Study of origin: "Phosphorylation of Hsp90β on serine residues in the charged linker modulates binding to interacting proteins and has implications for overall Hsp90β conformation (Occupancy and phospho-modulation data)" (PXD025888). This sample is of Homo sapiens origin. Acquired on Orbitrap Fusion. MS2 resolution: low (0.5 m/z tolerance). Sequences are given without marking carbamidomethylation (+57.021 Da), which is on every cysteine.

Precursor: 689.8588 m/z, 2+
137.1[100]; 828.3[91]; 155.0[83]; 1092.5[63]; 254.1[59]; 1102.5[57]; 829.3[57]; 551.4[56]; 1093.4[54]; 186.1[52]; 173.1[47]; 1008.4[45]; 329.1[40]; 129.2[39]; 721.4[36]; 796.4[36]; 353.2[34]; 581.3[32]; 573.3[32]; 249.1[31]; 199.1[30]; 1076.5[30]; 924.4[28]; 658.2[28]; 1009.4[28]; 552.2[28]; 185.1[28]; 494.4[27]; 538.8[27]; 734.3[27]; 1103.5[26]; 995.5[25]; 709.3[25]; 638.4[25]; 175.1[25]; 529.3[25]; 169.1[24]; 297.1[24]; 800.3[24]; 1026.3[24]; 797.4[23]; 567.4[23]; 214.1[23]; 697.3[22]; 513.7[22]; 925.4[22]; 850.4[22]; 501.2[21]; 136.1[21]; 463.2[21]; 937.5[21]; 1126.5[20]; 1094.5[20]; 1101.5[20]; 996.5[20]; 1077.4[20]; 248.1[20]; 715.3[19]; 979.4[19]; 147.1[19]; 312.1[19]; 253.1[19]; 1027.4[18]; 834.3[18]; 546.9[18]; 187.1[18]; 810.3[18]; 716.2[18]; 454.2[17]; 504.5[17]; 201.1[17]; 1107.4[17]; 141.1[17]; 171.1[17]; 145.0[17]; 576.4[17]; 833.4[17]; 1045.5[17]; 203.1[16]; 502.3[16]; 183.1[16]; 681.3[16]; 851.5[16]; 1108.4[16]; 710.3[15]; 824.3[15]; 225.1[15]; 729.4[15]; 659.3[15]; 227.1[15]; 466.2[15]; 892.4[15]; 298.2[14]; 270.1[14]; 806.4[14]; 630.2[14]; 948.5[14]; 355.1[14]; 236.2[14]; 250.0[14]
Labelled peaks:
155.0 → y1 +K[+8.0142]
254.1 → y2 +V
353.2 → y3 +V
454.2 → y4 +T
551.4 → y5 +P
721.4 → y7 +GL
850.4 → y8 +E
494.4 → y9^2+ +H
1102.5 → y10 +D
529.3 → b4
658.2 → b5 +E
715.3 → b6 +G
828.3 → b7 +L
1026.3 → b9 +PT
137.1 → y1-H2O
833.4 → y8-NH3
810.3 → b7-H2O
1008.4 → b9-H2O
1107.4 → b10-H2O
249.1 → a2
501.2 → a4
630.2 → a5
659.3 → b5 M+1
829.3 → b7 M+1
1009.4 → b9-H2O M+1
1027.4 → b9 M+1
1103.5 → y10 M+1
What it could be:
- FEDHEGLPTVVK[+8.0142]: confident
Share of listed intensity explained: 37%
Backbone bonds with an ion: 10 of 11
Protein: Cysteine--tRNA ligase, cytoplasmic (CARS1, P49589)
Stretches of unproven order: F1-E2